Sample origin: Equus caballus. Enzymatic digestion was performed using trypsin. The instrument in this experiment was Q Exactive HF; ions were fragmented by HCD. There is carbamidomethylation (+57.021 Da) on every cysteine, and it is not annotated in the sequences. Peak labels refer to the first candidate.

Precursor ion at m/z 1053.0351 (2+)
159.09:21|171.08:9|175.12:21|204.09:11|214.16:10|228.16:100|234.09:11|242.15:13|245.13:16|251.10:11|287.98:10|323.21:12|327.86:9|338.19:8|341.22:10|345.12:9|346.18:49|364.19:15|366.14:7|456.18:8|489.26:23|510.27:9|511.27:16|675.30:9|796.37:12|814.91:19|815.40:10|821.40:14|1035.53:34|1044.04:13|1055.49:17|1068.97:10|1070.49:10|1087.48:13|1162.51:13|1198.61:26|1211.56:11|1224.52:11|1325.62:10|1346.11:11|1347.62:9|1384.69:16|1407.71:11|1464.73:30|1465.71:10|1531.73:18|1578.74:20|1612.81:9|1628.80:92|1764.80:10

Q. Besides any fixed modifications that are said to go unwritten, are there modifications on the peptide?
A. No modifications to list.

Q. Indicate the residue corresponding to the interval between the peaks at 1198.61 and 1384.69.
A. The gap comes to 186.08. The residue that fits is tryptophan (W), residue mass 186.08.

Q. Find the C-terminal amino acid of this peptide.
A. R (arginine).

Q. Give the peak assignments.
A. 159.09 (Imm-W); 175.12 (y1); 245.13 (int. PF); 251.10 (b2); 346.18 (b3-H2O); 364.19 (b3); 511.27 (y4); 814.91 (y12^2); 821.40 (y6); 1035.53 (y8); 1044.04 (precursor-H2O^2); 1198.61 (y9); 1384.69 (y10); 1531.73 (y11); 1628.80 (y12)

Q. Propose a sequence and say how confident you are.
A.
* YSLLPFWYTLFYQAHR [99%]